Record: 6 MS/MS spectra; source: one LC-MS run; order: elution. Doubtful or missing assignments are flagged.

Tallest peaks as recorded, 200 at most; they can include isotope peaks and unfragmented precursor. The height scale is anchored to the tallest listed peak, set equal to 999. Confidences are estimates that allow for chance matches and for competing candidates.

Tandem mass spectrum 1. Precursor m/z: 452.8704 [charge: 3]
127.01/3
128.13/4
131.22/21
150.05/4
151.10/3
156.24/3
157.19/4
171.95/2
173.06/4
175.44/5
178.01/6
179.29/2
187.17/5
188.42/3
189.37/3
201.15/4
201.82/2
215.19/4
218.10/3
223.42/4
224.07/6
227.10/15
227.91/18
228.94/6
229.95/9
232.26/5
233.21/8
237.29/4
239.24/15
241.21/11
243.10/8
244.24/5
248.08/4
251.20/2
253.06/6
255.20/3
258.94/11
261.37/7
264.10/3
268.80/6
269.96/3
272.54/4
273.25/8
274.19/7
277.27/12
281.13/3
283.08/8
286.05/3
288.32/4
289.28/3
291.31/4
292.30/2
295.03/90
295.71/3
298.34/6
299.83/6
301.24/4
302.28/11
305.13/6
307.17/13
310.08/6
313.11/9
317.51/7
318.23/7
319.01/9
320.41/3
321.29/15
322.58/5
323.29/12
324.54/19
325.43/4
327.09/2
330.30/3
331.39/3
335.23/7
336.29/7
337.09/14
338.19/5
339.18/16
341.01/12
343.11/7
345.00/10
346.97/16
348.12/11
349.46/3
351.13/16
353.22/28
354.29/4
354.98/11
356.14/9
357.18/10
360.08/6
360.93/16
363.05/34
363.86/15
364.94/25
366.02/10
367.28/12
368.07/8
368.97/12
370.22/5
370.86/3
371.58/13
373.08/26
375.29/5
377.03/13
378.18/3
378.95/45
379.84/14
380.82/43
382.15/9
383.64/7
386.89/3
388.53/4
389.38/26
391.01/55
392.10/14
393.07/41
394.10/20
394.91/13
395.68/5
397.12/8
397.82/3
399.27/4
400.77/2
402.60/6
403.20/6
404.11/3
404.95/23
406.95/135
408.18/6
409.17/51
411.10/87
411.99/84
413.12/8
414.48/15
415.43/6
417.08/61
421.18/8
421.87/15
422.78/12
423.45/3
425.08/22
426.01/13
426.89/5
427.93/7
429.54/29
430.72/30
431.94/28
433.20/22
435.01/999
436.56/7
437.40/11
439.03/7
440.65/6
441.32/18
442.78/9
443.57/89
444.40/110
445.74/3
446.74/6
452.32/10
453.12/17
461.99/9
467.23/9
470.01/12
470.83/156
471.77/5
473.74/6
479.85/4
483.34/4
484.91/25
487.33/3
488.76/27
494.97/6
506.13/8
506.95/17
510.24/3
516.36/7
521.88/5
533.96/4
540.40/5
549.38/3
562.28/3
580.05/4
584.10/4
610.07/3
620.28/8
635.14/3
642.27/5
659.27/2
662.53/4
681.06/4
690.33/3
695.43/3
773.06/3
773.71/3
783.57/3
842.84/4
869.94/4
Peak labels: none
Sequences that fit: not identified

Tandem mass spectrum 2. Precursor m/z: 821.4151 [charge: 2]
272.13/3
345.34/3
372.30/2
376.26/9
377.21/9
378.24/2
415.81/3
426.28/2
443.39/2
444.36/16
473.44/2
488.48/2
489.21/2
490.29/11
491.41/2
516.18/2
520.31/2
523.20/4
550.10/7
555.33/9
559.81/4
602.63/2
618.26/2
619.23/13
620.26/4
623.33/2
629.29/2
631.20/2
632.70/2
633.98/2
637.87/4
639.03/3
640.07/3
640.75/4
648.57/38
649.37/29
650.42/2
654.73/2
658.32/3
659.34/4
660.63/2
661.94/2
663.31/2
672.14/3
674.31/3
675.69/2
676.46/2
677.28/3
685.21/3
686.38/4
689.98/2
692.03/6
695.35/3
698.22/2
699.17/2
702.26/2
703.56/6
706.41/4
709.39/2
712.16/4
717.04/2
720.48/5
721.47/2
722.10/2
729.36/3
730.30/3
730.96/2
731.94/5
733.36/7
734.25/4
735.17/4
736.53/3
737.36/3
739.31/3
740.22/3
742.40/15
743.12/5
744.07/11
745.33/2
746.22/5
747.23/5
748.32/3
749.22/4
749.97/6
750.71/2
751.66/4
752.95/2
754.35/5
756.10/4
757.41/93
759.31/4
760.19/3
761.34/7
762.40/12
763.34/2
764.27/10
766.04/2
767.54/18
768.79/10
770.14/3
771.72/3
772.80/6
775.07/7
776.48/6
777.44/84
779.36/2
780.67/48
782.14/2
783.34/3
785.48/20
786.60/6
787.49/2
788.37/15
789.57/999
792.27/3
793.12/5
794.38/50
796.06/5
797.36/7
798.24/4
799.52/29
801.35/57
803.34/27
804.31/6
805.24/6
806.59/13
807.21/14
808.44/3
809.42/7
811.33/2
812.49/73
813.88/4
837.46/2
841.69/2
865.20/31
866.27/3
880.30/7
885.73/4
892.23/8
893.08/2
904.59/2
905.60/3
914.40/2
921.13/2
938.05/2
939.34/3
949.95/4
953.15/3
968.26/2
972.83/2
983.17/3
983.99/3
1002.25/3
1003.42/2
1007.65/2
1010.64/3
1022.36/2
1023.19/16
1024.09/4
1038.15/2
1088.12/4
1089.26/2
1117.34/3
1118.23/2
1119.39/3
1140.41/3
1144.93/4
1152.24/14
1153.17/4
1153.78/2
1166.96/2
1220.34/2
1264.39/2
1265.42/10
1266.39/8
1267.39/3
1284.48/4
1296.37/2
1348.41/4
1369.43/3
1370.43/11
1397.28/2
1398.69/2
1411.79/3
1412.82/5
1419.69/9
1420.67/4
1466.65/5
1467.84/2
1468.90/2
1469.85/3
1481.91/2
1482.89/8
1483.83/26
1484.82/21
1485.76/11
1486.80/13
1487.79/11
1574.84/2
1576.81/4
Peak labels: 777.44 -> y5, 865.20 -> b5, 812.49 -> prec-H2O++, 866.27 -> b5 M+1
Sequences that fit: {"(+229.16)-M(+15.99)IEMDGTENK(+229.16)": 0.75, "(+229.16)-MIEM(+15.99)DGTENK(+229.16)": 0.10}
Protein: Alpha-enolase (ENO1, P06733)

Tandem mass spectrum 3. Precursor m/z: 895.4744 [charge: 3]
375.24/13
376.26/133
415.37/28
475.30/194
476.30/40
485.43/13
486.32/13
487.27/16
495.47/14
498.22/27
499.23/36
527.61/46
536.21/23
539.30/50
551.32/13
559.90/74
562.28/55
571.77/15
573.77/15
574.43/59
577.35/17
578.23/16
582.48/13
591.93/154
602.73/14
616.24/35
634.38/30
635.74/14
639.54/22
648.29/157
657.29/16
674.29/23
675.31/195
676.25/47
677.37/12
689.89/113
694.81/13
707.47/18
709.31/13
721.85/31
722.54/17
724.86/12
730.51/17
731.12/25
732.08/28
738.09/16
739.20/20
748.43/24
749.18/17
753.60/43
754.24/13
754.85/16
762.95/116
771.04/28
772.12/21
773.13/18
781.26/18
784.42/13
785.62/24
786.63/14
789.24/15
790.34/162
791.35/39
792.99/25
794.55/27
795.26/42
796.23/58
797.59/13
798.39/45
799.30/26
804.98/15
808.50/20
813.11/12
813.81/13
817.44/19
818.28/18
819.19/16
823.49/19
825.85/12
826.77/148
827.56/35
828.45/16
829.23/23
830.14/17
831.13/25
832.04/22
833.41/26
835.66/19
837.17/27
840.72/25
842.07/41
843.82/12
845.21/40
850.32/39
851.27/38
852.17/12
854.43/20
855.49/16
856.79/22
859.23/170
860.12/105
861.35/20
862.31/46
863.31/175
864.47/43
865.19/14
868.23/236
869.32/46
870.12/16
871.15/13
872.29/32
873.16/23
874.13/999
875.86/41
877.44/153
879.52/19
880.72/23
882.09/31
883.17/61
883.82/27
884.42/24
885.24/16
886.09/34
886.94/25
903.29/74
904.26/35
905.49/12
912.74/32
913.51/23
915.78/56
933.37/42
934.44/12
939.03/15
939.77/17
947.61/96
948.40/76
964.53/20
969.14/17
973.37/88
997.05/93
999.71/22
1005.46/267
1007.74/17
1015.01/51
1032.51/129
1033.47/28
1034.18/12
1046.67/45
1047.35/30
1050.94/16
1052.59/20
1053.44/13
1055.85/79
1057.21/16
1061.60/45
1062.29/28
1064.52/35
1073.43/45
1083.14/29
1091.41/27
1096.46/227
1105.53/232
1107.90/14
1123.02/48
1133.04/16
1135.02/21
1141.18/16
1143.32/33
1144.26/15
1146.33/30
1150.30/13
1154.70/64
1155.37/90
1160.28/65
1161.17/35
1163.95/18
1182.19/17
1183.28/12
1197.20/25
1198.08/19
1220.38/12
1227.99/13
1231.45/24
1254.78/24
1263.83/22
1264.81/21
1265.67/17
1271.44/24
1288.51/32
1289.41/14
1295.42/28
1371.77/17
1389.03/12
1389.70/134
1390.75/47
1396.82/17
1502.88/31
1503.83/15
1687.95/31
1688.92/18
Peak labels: none
Sequences that fit: unidentified

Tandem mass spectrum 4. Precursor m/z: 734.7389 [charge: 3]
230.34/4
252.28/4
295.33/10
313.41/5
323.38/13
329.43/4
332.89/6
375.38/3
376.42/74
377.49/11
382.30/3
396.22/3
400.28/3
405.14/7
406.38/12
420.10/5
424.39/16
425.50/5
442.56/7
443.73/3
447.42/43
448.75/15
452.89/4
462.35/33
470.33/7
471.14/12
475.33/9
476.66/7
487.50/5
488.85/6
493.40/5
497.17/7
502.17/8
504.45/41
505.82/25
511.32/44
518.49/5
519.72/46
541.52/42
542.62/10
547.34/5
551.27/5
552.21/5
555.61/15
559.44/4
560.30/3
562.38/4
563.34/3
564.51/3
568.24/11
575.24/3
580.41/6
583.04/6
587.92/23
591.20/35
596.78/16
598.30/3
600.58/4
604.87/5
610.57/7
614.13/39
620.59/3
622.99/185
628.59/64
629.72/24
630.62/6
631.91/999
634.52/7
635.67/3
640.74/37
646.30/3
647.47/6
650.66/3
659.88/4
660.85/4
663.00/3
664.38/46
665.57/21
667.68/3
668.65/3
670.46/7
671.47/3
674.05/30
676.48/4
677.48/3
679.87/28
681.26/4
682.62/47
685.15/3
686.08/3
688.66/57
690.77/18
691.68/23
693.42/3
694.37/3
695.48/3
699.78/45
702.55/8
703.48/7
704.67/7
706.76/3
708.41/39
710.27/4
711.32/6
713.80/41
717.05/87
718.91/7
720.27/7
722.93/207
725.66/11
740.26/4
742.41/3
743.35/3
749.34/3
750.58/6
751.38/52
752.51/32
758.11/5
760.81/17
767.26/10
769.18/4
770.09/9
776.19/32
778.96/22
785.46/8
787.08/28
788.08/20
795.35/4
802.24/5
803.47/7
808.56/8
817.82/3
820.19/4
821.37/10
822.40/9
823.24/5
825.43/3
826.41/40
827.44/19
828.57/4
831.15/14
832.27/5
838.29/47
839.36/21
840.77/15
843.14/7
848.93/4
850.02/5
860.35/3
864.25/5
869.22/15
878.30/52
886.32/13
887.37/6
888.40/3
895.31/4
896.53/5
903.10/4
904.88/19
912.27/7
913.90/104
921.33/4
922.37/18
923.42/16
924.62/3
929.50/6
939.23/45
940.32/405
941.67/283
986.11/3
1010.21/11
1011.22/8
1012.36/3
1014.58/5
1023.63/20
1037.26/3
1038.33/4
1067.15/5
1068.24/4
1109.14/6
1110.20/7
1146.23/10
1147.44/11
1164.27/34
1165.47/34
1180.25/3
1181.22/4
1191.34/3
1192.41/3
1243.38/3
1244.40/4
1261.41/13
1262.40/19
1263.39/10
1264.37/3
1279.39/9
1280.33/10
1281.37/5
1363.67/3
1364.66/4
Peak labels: none
Sequences that fit: none found

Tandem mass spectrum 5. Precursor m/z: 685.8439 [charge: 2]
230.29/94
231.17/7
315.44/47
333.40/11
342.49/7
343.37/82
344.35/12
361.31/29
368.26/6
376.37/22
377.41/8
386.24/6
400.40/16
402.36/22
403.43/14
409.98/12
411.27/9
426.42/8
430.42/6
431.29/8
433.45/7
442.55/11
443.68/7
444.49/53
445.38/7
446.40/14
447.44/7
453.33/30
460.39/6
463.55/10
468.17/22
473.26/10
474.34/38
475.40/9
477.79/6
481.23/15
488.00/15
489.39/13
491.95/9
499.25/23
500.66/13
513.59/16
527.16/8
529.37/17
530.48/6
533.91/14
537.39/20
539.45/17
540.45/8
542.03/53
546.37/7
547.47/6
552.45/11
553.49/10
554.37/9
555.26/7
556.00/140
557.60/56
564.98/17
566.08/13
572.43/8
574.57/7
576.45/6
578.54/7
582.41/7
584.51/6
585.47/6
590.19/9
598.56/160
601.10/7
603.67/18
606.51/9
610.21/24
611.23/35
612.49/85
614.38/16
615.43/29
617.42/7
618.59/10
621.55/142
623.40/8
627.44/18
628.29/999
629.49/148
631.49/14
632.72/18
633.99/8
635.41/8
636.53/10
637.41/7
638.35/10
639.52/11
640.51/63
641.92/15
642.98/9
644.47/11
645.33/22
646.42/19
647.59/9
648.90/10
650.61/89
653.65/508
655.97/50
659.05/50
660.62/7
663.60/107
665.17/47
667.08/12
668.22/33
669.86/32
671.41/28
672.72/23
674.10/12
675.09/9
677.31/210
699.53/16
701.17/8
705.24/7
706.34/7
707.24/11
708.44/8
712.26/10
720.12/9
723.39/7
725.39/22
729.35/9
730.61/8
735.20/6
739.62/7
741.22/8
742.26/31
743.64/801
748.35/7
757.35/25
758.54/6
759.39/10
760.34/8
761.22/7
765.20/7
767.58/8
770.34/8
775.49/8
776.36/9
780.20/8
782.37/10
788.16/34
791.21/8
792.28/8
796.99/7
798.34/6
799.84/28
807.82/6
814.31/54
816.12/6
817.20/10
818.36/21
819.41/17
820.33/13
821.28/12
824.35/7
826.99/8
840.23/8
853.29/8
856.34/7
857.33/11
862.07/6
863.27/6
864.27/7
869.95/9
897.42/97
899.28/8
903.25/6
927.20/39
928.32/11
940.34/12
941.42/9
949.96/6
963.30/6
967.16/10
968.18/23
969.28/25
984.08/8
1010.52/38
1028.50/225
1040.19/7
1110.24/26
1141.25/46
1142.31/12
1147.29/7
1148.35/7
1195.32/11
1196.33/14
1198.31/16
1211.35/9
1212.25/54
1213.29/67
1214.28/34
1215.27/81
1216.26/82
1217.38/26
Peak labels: none
Sequences that fit: none found

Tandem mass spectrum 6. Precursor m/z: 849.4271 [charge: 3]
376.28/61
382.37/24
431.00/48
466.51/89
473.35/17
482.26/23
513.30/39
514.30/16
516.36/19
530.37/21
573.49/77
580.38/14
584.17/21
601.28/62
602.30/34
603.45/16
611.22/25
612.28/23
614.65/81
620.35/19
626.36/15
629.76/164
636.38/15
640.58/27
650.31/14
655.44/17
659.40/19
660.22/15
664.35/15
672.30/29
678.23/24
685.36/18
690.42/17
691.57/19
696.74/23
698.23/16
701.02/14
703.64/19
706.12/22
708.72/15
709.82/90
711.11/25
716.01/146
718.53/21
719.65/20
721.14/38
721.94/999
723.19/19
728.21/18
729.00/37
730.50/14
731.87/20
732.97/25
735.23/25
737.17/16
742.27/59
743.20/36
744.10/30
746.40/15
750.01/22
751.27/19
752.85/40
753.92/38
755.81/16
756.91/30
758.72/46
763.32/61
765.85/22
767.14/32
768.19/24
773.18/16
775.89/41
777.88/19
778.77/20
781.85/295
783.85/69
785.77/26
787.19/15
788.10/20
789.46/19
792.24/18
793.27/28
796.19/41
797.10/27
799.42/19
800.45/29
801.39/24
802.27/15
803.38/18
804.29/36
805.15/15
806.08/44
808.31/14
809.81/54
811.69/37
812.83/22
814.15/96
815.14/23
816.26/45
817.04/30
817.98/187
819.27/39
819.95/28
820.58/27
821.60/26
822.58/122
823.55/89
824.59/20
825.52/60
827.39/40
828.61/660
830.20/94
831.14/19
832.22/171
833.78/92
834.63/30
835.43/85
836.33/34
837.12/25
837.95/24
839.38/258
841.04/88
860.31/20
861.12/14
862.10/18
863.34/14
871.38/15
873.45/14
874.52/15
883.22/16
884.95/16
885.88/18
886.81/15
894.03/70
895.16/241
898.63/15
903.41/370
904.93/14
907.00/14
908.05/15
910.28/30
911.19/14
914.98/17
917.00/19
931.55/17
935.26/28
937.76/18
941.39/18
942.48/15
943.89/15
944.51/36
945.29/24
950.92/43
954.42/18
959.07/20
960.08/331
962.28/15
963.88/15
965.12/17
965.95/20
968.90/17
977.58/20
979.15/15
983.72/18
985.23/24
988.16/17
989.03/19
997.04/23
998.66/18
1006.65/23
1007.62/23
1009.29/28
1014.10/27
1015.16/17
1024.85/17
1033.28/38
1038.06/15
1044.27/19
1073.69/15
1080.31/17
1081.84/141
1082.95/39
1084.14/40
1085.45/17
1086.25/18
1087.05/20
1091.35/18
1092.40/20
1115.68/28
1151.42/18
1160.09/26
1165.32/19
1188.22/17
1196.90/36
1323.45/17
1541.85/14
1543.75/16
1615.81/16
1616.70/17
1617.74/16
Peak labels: none
Sequences that fit: none found

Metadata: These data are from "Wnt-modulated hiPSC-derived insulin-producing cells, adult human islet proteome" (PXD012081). The sample originates from Homo sapiens. Experimental condition: run type: fraction series; material: hiPSC-derived pancreatic endocrine cells and adult pancreatic islets (mixed in TMT pool); extract: basic pH reversed-phase peptide fraction. The digesting enzyme was trypsin. Which instrument and fragmentation? Orbitrap Fusion and CID. Fragments were measured at unit resolution, so match them within 0.5 m/z.